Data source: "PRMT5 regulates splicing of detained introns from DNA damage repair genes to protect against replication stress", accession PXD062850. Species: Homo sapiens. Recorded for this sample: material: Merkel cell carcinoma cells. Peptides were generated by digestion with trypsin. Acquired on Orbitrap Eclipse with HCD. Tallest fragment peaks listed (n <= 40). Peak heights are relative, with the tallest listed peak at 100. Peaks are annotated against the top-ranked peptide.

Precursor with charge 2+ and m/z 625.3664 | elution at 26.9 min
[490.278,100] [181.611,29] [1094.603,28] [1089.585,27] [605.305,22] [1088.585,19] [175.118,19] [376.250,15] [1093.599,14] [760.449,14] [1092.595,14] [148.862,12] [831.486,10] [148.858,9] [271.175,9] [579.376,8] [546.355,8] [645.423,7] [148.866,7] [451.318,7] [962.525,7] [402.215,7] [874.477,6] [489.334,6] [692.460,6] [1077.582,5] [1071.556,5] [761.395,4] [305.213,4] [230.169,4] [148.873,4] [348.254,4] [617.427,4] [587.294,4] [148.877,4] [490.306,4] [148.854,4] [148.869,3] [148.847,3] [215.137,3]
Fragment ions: 175.118 -> y1+, 490.278 -> y4+, 605.305 -> y5+, 761.395 -> y7+, 874.477 -> y8+, 376.250 -> b1+, 489.334 -> b2+, 546.355 -> b3+, 645.423 -> b4+, 760.449 -> b5+, 831.486 -> b6+, 962.525 -> b7+, 271.175 -> y2-NH3+, 402.215 -> y3-NH3+, 348.254 -> a1+, 617.427 -> a4+, 305.213 -> tag ion
Candidate: (tmtpro)-ALGVN(deam)AMLR
Match probability: 99%
Modified residues: a TMTpro tag on the N-terminus and deamidation on N5 | Elemental formula: C48[13C]7H97N13[15N]2O15S | Calculated monoisotopic mass: 1248.7185 Da | Precursor mass error: -0.2 ppm | Share of listed intensity explained: 52% | Backbone bonds with an ion: 8 of 8 | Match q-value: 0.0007 | Protein: Cellular retinoic acid-binding protein 1 (CRABP1, P29762)